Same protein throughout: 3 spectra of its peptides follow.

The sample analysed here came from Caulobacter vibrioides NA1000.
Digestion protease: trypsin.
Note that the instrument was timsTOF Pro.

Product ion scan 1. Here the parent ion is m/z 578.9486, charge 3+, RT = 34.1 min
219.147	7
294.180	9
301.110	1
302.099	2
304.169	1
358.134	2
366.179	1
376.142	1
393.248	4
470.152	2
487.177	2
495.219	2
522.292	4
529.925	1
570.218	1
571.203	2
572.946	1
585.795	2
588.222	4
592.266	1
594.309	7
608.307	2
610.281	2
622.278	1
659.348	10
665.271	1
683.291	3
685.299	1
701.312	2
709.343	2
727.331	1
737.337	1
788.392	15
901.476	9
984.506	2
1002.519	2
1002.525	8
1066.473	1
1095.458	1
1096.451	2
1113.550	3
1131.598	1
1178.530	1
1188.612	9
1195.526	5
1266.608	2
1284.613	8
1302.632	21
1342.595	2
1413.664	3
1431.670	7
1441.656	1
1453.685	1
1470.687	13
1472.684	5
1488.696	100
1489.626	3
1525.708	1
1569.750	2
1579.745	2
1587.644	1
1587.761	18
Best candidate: FVGEDGQTIEHEVFK
Confidence in the match: confident, 99%
Explained peaks:
mz,ion
294.180,y2
393.248,y3
522.292,y4
659.348,y5
788.392,y6
901.476,y7
1002.525,y8
594.309,y10^2
1302.632,y11
1431.670,y12
1488.696,y13
1587.761,y14
529.925,y14^3
1342.595,b12
1441.656,b13
984.506,y8-H2O
1113.550,y9-NH3
585.795,y10-NH3^2
1284.613,y11-H2O
1413.664,y12-H2O
1470.687,y13-H2O
1569.750,y14-H2O
1195.526,b11-H2O
219.147,a2
572.946,prec-H2O^3
302.099,int(GED)
366.179,int(HEV)
495.219,int(EHEV)

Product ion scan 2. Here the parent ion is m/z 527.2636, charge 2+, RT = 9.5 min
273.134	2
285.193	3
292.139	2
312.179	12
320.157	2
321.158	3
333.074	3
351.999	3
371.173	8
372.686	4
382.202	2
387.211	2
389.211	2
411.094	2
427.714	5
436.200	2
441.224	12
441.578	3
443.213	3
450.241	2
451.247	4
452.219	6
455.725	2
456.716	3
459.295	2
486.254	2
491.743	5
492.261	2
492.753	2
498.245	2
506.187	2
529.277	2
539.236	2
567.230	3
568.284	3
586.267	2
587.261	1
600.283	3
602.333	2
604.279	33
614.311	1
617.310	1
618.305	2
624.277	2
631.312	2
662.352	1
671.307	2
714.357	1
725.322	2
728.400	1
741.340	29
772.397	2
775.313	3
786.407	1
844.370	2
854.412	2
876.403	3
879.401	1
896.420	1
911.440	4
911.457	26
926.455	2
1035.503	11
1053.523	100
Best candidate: AAGIHYEHR
Confidence in the match: confident, 99%
Explained peaks:
mz,ion
312.179,y2
441.224,y3
604.279,y4
741.340,y5
371.173,y5^2
854.412,y6
427.714,y6^2
911.440,y7
491.743,y8^2
450.241,b5
879.401,b8
586.267,y4-H2O
587.261,y4-NH3
567.230,int(HYEH)

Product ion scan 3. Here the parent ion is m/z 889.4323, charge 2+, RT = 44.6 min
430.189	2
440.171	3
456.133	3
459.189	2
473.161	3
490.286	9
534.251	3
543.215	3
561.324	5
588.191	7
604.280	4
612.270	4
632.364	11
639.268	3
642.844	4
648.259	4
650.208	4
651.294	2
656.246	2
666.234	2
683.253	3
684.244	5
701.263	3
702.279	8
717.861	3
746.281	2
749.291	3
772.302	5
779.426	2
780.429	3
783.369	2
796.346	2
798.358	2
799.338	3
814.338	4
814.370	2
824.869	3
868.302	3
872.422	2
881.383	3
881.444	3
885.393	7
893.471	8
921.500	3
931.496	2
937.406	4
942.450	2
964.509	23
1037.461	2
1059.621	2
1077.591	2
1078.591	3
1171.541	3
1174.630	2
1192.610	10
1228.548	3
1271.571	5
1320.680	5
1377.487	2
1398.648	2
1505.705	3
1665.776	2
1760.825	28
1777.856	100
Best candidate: LDDNQDLANFAATLEK
Confidence in the match: confident, 99%
Explained peaks:
mz,ion
490.286,y4
561.324,y5
632.364,y6
779.426,y7
893.471,y8
964.509,y9
1077.591,y10
1192.610,y11
1320.680,y12
717.861,y13^2
701.263,b6
885.393,b8
440.171,b4-H2O
683.253,b6-H2O
684.244,b6-NH3
796.346,b7-H2O
1777.856,prec
473.161,int(DDNQ)
1078.591,y10 isotope

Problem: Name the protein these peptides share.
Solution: Isocitrate dehydrogenase [NADP] (CCNA_02607, A0A0H3C9I5).

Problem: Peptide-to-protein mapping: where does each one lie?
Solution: FVGEDGQTIEHEVFK (156-170), AAGIHYEHR (239-247), LDDNQDLANFAATLEK (344-359).

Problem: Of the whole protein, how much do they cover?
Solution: 40/403 residues (10%).